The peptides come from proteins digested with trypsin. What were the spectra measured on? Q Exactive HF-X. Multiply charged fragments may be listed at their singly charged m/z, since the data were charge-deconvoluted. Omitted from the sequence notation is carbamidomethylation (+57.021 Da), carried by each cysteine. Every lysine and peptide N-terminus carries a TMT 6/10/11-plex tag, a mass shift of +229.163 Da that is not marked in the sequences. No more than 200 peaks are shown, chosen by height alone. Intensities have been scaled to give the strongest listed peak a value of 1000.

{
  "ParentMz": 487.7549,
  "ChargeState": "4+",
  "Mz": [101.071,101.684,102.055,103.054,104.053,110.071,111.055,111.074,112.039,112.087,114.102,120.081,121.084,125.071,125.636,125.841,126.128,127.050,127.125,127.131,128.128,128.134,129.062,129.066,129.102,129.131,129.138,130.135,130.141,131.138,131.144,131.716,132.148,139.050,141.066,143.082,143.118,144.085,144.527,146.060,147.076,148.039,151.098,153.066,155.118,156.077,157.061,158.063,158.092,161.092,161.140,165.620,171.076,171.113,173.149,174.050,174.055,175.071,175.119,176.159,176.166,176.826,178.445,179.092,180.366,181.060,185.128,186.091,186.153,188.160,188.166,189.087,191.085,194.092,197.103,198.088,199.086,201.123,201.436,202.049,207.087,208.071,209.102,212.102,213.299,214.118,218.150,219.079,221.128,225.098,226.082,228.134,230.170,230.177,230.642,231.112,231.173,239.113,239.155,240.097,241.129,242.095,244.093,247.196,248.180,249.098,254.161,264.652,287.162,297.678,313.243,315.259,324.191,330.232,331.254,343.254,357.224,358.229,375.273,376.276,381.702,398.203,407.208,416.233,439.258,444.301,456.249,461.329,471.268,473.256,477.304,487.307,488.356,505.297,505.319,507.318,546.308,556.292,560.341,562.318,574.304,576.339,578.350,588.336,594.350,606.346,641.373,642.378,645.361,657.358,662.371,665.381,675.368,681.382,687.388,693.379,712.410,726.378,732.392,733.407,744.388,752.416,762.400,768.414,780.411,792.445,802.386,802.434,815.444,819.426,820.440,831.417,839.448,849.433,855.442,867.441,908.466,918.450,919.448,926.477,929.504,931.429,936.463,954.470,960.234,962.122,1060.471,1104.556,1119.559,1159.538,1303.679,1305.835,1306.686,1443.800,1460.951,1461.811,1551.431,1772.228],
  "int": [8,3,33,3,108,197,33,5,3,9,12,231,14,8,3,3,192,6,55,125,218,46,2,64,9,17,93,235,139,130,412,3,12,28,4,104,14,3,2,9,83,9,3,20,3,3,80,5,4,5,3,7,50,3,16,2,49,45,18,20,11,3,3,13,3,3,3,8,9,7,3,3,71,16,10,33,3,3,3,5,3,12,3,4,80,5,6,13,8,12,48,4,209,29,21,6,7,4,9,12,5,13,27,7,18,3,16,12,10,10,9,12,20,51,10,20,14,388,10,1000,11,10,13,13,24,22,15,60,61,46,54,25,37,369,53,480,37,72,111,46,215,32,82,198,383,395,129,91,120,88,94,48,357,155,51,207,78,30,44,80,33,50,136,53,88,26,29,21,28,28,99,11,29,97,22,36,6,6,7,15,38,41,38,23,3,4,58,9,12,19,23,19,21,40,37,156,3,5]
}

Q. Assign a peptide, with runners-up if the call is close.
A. QCFHEEVEQGVK
Confidence in the match: 95%
Alternatives: none

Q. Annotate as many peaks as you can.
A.
mz,ion
101.071,imm(Q)
102.055,imm(E)
110.071,imm(H)
111.074,imm(H) M+1
120.081,imm(F)
121.084,imm(F) M+1
126.128,reporter ion
127.125,reporter ion
127.131,reporter ion
128.128,reporter ion
128.134,reporter ion
129.131,reporter ion
129.138,reporter ion
130.135,reporter ion
130.141,reporter ion
131.138,reporter ion
131.144,reporter ion
132.148,reporter ion M+1
230.170,tag ion
330.232,a1
358.229,b1
376.276,y1
802.386,b4
931.429,b5
1060.471,b6
1159.538,b7

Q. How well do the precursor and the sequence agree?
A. The m/z calculates to 487.7554, so the error is -1.1 ppm.

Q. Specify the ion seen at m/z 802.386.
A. The ion observed at m/z 802.386 is b4. It represents the first 4 residues (QCFH), charge 1+.